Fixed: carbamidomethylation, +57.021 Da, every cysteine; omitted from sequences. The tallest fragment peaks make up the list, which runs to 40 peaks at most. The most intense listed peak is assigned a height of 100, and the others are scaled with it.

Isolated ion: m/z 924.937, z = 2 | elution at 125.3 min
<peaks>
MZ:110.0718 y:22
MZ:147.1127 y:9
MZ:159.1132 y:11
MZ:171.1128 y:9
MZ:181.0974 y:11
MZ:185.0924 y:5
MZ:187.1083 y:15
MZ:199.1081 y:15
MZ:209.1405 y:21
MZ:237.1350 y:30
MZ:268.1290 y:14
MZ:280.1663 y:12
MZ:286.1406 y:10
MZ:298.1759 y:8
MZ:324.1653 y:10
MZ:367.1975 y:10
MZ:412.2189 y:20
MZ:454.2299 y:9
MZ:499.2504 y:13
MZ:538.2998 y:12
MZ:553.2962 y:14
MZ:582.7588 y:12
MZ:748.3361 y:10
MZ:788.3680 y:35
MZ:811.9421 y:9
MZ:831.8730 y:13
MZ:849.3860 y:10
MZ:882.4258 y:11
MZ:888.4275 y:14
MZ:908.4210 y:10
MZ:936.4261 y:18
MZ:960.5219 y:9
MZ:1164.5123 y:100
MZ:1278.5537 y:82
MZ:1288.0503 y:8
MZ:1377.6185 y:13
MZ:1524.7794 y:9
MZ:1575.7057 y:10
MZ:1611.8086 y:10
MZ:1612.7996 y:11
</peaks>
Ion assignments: 748.34: y6; 849.39: y7 +T; 936.43: y8 +S; 1164.51: y10 +PM; 582.76: y10²⁺; 1278.55: y11 +N; 1377.62: y12 +V; 1575.71: y14 +PT; 788.37: y14²⁺; 831.87: y15²⁺ +S; 187.11: b2 +SV; 454.23: b5-H2O; 553.30: b6-H2O; 159.11: a2; 171.11: int(PT-CO); 181.10: int(PT-H2O); 185.09: int(SP); 199.11: int(PT); 268.13: int(SPT-H2O); 280.17: int(PTV-H2O); 286.14: int(SPT); 298.18: int(PTV); 412.22: int(PTVN)
Rank 1: SVSPTVNPMSTAMQNER
Certainty: firm
Other possibilities: none
Modifications: none
Formula: C74H125N23O28S2
Theoretical neutral mass: 1847.8506 Da
Backbone bonds with an ion: 8 of 16
Source protein: Bone morphogenetic protein receptor type-2 (BMPR2, Q13873)
Protein's organism: Homo sapiens
Measured neutral mass: 1847.859 Da

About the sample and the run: Organism: Homo sapiens. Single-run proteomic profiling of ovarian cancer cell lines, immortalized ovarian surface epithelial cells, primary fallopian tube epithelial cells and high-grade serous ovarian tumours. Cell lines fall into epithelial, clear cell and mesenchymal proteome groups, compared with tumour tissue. The sample: material: cell line; strain: TOV112D. The peptides come from proteins digested with trypsin. The fragments were produced by HCD.